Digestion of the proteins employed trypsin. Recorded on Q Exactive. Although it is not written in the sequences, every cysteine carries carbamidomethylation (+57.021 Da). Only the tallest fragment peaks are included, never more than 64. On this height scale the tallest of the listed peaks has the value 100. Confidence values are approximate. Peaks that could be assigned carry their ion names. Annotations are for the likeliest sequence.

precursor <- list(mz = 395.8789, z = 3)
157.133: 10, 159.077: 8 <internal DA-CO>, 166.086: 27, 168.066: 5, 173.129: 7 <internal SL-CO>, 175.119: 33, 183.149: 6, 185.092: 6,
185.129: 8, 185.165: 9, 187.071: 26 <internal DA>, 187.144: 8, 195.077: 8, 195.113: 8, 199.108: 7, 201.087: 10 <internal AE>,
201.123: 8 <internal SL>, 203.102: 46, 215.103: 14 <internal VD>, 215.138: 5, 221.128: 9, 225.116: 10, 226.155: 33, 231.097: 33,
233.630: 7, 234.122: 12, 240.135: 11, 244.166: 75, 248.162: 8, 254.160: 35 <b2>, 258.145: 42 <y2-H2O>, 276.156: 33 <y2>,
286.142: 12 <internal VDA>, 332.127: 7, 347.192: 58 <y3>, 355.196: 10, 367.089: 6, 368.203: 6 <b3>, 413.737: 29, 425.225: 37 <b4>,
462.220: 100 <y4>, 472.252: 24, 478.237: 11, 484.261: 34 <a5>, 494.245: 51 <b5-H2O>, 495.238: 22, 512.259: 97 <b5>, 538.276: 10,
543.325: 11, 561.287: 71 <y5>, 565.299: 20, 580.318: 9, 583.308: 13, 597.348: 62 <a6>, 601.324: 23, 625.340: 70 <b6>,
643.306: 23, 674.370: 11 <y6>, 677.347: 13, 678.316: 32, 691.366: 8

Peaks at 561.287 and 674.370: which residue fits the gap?
The spacing comes out at 113.083. That corresponds to leucine or isoleucine (L/I), residue mass 113.084.

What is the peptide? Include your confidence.
RPNGSLVDAEK
Posterior probability: 99%

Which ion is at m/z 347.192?
It is y3 at m/z 347.192: the last 3 residues (AEK), charge 1+.

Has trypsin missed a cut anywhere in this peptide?
Missed cleavages: none.

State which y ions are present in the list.
y2, y3, y4, y5 and y6.